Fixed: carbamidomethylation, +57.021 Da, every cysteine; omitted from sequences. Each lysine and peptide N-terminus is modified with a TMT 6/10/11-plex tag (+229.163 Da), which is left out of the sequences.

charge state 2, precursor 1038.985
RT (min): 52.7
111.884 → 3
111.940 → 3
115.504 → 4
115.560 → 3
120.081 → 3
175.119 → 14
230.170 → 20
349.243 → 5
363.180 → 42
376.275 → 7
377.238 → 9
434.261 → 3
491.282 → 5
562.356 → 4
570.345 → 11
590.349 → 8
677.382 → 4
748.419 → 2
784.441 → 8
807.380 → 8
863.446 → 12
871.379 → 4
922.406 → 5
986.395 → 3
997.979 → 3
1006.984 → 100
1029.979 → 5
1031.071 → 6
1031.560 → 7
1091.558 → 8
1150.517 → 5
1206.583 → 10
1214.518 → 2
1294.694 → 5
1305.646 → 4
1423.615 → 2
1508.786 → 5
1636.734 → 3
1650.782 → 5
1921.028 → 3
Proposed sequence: FGGVSADLDDVFM[Oxidation]DGMR
Probability correct: 98%
Modifications: oxidation on M13 | Molecular formula: C86[13C]4H138N21[15N]O30S2 | Calculated mass: 2075.9495 Da | Matched intensity: 81% | Backbone bonds with an ion: 12 of 16 | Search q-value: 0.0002 | Source protein: NADH-quinone oxidoreductase subunit D (nuoD, A0ABX6NP24) | Taxon: Oceanidesulfovibrio marinus | Neutral mass: 2075.955 Da | Order taken from the database: L8-D9, F12-D14, G15-M16
Peak labels: 1006.984 parent-CH4SO 2+ | 363.180 y3 | 230.170 whole tag | 175.119 y1 | 863.446 b7 | 1206.583 b10 | 377.238 b1 | 1091.558 b9 | 590.349 b4 | 807.380 y7-CH4SO | 349.243 a1 | 1150.517 y10-CH4SO | 491.282 b3 | 922.406 y8-CH4SO | 1029.979 parent-H2O 2+ | 1650.782 b14-CH4SO | 677.382 b5 | 562.356 a4 | 871.379 y7 | 1305.646 b11 | 434.261 b2 | 120.081 imm. F | 1636.734 y16-CH4SO | 1423.615 y13-CH4SO | 1214.518 y10 | 748.419 b6

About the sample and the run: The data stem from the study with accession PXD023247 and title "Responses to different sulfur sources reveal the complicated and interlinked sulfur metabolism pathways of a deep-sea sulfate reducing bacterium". Origin (species): Oceanidesulfovibrio marinus. Sample details: run type: fraction series; strain: CS1; material: cells. Digestion: trypsin. Instrument and fragmentation method: Q Exactive Plus, HCD.